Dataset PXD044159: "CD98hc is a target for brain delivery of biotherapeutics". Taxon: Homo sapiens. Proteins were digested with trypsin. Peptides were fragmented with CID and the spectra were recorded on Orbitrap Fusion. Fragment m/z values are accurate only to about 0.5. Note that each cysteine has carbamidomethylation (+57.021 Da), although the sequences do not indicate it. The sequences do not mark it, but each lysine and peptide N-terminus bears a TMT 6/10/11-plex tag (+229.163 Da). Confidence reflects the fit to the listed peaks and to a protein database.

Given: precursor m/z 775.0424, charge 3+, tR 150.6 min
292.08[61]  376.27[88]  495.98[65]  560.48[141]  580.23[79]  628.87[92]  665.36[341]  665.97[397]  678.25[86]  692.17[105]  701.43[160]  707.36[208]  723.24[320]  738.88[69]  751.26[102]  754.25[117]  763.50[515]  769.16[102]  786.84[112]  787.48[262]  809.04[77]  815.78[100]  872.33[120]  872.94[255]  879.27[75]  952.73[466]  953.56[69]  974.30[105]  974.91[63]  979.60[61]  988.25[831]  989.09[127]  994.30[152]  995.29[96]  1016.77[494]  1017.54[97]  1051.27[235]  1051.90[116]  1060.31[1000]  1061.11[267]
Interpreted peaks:
ion	m/z
y2	292.08
y5	580.23
y7	751.26
y8	879.27
y9	994.30
b6++	495.98
b7++	560.48
b9++	665.36
b10++	723.24
b11++	786.84
b12++	815.78
b13++	872.94
b14++	952.73
b15++	988.25
b16++	1016.77
b17++	1060.31
b17-H2O++	1051.27
prec-H2O+++	769.16
y9 iso1	995.29
Leading candidate: WPNLIHEPLDQGNCAGSW (0.99)
Mods: only the fixed ones
Formula: C101[13C]4H152N27[15N]O30S
Calculated mass: 2322.1054 Da
Backbone bonds with an ion: 11 of 17
Source protein: Tubulointerstitial nephritis antigen-like (TINAGL1, Q9GZM7)
Residues: 213-230
Protein's organism: Homo sapiens
Observed mass: 2322.105 Da
Cleavage: one end was not made by the enzyme
Order not shown by the fragments: W1-H6, P8-L9